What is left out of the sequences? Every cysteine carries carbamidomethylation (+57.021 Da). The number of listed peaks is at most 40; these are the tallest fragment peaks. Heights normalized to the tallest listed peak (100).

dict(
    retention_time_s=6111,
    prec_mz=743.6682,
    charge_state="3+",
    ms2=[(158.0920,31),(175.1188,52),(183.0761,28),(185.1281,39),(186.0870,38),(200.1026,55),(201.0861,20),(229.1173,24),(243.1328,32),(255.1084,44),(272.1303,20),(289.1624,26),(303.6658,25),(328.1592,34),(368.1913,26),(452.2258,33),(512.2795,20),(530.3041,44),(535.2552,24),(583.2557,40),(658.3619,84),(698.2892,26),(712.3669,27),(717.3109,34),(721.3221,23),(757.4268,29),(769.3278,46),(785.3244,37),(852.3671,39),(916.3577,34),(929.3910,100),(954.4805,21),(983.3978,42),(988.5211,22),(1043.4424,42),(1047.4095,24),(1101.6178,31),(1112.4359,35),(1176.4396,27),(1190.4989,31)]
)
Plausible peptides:
1. AQQLAAELEVEMM[+15.9949]ADMYNR [95%]
Modified residues: oxidation on M13; Formula: C92H149N25O33S3; Calculated monoisotopic mass: 2227.9912 Da; Explained intensity: 44%; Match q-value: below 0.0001; From protein: Mitochondrial import inner membrane translocase subunit Tim10 (TIMM10, P62072); Observed mass: 2227.983 Da; Order not fixed by the main ion series: A1-Q2, L4-A5, A6-E7, L8-E9
Fragment assignments: y1 = 175.1188 | y2 = 289.1624 | y3 = 452.2258 | y4 = 583.2557 | y5 = 698.2892 | y6 = 769.3278 | y7 = 916.3577 | y8 = 1047.4095 | y9 = 1176.4396 | b2 = 200.1026 | b3 = 328.1592 | b5 = 512.2795 | b7 = 712.3669 | b9 = 954.4805 | y1-NH3 = 158.0920 | y2-NH3 = 272.1303 | y7-CH4SO = 852.3671 | y8-CH4SO = 983.3978 | b2-NH3 = 183.0761

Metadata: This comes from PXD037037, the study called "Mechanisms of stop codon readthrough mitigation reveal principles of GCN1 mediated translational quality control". Organisms in this study: Caenorhabditis elegans and Homo sapiens. The protease used was trypsin. Acquisition details: instrument Q Exactive HF, fragmentation HCD.